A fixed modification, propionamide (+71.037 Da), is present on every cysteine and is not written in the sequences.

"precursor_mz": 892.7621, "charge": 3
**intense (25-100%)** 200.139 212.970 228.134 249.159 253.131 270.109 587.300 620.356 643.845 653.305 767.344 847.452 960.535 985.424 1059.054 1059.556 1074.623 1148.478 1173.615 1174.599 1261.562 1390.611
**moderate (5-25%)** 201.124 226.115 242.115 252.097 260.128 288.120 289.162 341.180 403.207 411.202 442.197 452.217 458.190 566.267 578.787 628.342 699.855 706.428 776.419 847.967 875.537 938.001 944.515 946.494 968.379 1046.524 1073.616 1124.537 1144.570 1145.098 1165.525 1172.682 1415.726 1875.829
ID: NIIAHAPNLDNIELYW(+31.99)NSYNNR
Conf.: 90%
Modifications: dioxidation on W16
Formula: C118H174N34O38
Error: -3.1 ppm
Share of listed intensity explained: 51%
Source protein: Protein NDRG2 (NDRG2, Q3ZBA8)
Protein positions: 205-226
Precursor neutral mass: 2675.264 Da
Fragment assignments: 200.139 a2, 228.134 b2, 289.162 y2, 403.207 y3, 566.267 y4, 578.787 b11-NH3²⁺, 587.300 b11²⁺, 620.356 b6, 643.845 b12²⁺, 653.305 y5, 699.855 b13-NH3²⁺, 767.344 y6, 944.515 b9, 968.379 y7-NH3, 985.424 y7, 1059.556 b10, 1148.478 y8, 1173.615 b11, 1261.562 y9, 1390.611 y10, 1415.726 b13

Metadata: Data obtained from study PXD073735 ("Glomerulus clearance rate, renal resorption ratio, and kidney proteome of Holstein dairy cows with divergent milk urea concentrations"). The biological source of the sample is Bos taurus. Recorded for this sample: strain: German Holstein; material: kidney cortex and medulla; medium: total mixed ration, 15% crude protein. The peptides come from proteins digested with trypsin. The experiment used Q Exactive HF as its mass spectrometer.